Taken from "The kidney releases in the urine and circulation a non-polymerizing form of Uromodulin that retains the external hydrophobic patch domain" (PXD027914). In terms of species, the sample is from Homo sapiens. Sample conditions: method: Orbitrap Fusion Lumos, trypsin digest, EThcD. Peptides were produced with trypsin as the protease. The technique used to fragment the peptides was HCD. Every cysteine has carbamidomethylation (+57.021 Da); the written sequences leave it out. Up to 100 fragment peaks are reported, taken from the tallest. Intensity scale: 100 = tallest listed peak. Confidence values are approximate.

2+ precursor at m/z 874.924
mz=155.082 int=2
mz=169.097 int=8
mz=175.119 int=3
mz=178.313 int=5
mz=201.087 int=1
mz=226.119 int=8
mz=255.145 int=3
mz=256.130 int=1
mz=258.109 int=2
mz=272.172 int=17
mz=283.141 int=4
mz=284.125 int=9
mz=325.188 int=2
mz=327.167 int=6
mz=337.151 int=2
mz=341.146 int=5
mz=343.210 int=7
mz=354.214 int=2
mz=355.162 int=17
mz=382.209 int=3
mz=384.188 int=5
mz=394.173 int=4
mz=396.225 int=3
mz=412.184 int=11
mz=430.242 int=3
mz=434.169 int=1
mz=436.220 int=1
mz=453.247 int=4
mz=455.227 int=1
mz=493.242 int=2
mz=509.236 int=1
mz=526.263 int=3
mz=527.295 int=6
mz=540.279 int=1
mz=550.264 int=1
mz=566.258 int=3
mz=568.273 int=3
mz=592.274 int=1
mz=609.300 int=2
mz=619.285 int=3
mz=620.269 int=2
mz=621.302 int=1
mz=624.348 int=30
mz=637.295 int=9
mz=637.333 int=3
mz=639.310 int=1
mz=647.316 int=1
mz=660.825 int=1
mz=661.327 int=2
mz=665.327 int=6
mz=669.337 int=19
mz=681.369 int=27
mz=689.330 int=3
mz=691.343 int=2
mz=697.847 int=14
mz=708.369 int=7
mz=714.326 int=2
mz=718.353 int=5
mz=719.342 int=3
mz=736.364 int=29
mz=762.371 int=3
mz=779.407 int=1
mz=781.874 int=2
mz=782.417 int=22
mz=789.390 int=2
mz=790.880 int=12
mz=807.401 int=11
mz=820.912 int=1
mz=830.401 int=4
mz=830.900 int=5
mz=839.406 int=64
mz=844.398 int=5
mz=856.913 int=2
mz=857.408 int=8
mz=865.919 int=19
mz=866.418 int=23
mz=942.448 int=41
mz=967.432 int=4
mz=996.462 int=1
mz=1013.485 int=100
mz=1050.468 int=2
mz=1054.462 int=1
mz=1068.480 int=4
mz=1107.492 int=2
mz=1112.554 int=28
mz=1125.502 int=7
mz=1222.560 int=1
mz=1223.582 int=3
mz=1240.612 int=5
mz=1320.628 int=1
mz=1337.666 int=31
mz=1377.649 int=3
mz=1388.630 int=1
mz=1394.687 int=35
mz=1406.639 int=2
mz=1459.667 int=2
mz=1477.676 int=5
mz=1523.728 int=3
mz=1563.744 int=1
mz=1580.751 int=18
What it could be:
- APGEGPQVACTGPPSAPR	0.99
Bonds covered: 17 of 17; Protein match: Ephrin type-A receptor 1 (EPHA1, P21709); Residues: 320-337; Protein's organism: Homo sapiens; Neutral mass: 1747.833 Da
Marked peaks: 155.082 -> internal-PG; 169.097 -> b2; 175.119 -> y1; 226.119 -> b3; 255.145 -> y2-NH3; 256.130 -> internal-TGP; 272.172 -> y2; 283.141 -> internal-GPQ; 284.125 -> internal-PGE; 325.188 -> internal-PQV; 327.167 -> a4; 337.151 -> b4-H2O; 341.146 -> internal-PGEG; 343.210 -> y3; 355.162 -> b4; 382.209 -> internal-GPQV; 384.188 -> a5; 394.173 -> b5-H2O; 396.225 -> internal-PQVA; 412.184 -> b5; 430.242 -> y4; 509.236 -> b6; 527.295 -> y5; 566.258 -> internal-PGEGPQ; 609.300 -> a7; 619.285 -> b7-H2O; 620.269 -> b7-NH3; 624.348 -> y6; 637.295 -> b7; 660.825 -> y13-NH3^2; 661.327 -> y13-NH3^2 iso1; 669.337 -> y13^2; 681.369 -> y7; 689.330 -> y14-NH3^2; 697.847 -> y14^2; 708.369 -> a8; 718.353 -> b8-H2O; 719.342 -> b8-NH3; 736.364 -> b8; 762.371 -> y15^2; 779.407 -> a9; 781.874 -> y16-H2O^2; 782.417 -> y8; 789.390 -> b9-H2O; 790.880 -> y16^2; 807.401 -> b9; 830.401 -> y17-H2O^2; 830.900 -> y17-NH3^2; 839.406 -> y17^2; 865.919 -> precursor-H2O^2; 866.418 -> precursor-NH3^2; 942.448 -> y9; 967.432 -> b10; 996.462 -> y10-NH3; 1013.485 -> y10; 1050.468 -> b11-H2O; 1068.480 -> b11; 1107.492 -> b12-H2O; 1112.554 -> y11; 1125.502 -> b12; 1222.560 -> b13; 1223.582 -> y12-NH3; 1240.612 -> y12; 1320.628 -> y13-NH3; 1337.666 -> y13; 1377.649 -> y14-NH3; 1388.630 -> b15-H2O; 1394.687 -> y14; 1406.639 -> b15; 1459.667 -> b16-H2O; 1477.676 -> b16; 1523.728 -> y15; 1580.751 -> y16